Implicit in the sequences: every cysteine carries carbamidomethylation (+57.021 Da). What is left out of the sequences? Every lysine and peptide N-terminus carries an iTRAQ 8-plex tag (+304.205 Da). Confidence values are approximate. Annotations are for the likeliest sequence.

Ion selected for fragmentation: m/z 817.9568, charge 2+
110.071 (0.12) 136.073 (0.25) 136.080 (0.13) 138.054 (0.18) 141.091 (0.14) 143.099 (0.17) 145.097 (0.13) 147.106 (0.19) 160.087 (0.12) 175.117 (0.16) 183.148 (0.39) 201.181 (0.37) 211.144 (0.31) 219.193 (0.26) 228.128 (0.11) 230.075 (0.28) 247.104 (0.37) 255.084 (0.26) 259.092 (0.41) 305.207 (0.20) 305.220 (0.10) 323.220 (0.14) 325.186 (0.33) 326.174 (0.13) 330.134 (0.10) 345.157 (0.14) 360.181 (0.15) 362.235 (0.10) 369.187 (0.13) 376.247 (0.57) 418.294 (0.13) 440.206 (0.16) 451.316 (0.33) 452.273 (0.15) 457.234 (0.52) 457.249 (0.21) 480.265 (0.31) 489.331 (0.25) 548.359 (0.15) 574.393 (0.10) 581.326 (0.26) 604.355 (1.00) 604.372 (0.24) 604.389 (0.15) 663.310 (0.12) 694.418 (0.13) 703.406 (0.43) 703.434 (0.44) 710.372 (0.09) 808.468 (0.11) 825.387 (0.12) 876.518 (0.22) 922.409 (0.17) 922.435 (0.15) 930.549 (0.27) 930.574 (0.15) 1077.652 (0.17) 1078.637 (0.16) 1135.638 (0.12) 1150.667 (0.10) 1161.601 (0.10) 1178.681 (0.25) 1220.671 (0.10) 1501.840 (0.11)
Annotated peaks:
y2 +NN 247.104
y3 +L 360.181
y4 +P 457.234
b1 +A 376.247
b2 +I 489.331
b3 +D 604.355
b4 +V 703.434
b6 +LN 930.549
b8 +FT 1178.681
y2-17 230.075
y4-17 440.206
a8 1150.667
int(PLN) 325.186
Best match: AIDVLNFTPLNN
Confidence: 0.50
Also possible: ALDVLNFTPLNN [0.50]
Leucine and isoleucine cannot be told apart here.
Observed mass: 1633.899 Da

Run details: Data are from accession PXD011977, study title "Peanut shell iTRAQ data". Material from Arachis hypogaea was analysed. Conditions of this sample: run type: fraction series; material: shell; extract: high-pH reversed-phase peptide fraction; itraq channels: mixed treatment conditions. The protease here was trypsin. The peptides were measured on TripleTOF 5600.